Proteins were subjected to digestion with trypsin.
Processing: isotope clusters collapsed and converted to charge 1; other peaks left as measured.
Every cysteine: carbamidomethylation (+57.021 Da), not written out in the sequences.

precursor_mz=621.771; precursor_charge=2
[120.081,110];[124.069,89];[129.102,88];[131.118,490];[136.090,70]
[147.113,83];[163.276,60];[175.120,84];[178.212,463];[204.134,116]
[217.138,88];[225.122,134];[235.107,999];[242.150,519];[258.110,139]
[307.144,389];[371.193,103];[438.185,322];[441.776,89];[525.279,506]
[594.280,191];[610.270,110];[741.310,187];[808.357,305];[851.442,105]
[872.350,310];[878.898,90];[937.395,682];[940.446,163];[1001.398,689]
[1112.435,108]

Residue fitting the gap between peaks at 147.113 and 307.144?
Here the gap is 160.031, a match for cysteine (C) with carbamidomethylation with its residue mass of 160.031.

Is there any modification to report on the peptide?
Yes. To report: oxidation on M5.

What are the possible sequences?
LQEMM(+15.99)GVMCK, 98%

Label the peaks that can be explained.
| m/z | ion |
|---|---|
| 147.11 | y1 +K |
| 307.14 | y2 +C |
| 438.19 | y3 +M |
| 594.28 | y5 +GV |
| 741.31 | y6 +M(+15.99) |
| 872.35 | y7 +M |
| 1001.40 | y8 +E |
| 242.15 | b2 +LQ |
| 371.19 | b3 +E |
| 129.10 | y1-H2O |
| 808.36 | y7-CH4SO |
| 937.40 | y8-CH4SO |
| 1112.44 | y9-NH3 |
| 225.12 | b2-NH3 |